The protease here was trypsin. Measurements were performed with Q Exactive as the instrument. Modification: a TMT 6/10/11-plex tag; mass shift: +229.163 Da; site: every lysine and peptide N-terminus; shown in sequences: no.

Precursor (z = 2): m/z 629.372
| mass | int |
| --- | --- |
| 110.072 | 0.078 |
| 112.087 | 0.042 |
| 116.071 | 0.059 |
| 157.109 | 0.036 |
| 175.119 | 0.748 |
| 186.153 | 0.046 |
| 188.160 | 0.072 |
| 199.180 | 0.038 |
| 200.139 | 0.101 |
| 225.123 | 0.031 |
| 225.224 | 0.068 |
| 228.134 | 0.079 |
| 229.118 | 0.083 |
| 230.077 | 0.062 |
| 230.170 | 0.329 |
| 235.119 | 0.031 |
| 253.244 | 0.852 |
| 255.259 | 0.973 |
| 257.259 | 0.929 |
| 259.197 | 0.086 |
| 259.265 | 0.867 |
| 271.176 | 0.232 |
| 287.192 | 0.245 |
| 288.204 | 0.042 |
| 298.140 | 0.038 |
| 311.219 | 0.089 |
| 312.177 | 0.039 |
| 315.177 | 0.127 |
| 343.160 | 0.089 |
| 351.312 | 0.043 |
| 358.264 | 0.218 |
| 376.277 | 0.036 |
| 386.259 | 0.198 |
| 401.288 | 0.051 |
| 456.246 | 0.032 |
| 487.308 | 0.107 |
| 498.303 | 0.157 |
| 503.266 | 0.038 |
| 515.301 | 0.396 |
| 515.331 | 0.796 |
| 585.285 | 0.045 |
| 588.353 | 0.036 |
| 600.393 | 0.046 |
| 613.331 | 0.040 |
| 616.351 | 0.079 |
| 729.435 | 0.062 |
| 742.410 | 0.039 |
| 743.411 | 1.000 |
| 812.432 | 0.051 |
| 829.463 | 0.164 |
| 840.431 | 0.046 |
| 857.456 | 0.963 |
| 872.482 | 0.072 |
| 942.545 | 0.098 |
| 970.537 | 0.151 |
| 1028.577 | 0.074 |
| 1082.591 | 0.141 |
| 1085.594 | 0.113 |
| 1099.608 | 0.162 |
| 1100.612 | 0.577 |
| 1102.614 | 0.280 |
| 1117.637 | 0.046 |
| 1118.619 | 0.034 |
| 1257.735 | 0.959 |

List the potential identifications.
- GVELDNIIR [confident]

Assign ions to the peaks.
imm. R-NH3 112.087
y1-H2O 157.109
y1 175.119
internal-NI-CO 200.139
internal-NI 228.134
internal-VE 229.118
internal-DN 230.077
cleaved tag 230.170
a1 259.197
y2-NH3 271.176
b1 287.192
y2 288.204
internal-LDN 343.160
a2 358.264
b2 386.259
y3 401.288
internal-LDNI 456.246
a3 487.308
y4-NH3 498.303
b3 515.301
y4 515.331
y5-NH3 613.331
b5 743.411
a6 829.463
b6-NH3 840.431
b6 857.456
y7 872.482
a7 942.545
b7 970.537
precursor 1257.735